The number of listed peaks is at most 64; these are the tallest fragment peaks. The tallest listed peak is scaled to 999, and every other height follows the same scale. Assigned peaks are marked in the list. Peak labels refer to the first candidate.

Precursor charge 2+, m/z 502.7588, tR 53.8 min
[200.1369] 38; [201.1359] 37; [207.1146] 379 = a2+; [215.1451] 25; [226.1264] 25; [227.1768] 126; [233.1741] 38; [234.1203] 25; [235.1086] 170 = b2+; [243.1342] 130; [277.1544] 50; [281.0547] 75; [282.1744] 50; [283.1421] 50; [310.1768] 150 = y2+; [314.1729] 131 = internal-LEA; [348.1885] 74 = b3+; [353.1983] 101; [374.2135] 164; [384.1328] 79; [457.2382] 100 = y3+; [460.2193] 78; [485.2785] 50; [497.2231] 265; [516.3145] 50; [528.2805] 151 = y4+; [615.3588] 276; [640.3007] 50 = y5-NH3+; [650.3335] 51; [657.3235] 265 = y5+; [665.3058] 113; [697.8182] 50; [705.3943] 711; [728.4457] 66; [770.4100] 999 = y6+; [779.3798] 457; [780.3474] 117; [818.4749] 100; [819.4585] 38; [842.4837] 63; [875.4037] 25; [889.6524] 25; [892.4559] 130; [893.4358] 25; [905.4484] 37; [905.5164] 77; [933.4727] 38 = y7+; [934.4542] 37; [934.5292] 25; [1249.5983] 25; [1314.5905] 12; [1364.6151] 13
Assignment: AYLEAFYK - almost certain, 99%
PTMs: none
Chemical formula: C50H69N9O13
Monoisotopic mass: 1003.5015 Da
Error: +1.6 ppm
Bonds covered: 6 of 7
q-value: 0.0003
Measured neutral mass: 1003.503 Da
Residues the ladder does not order: Y7-K8

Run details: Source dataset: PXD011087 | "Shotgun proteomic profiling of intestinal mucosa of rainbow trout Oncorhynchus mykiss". Taxonomy: Oncorhynchus mykiss. Conditions of this sample: material: posterior intestinal mucosa; treatment: mock exposure (sterile tryptic soya broth); time: 3 days post exposure; extract: FASP tryptic digest. Cleaved with trypsin. Run on TripleTOF 5600.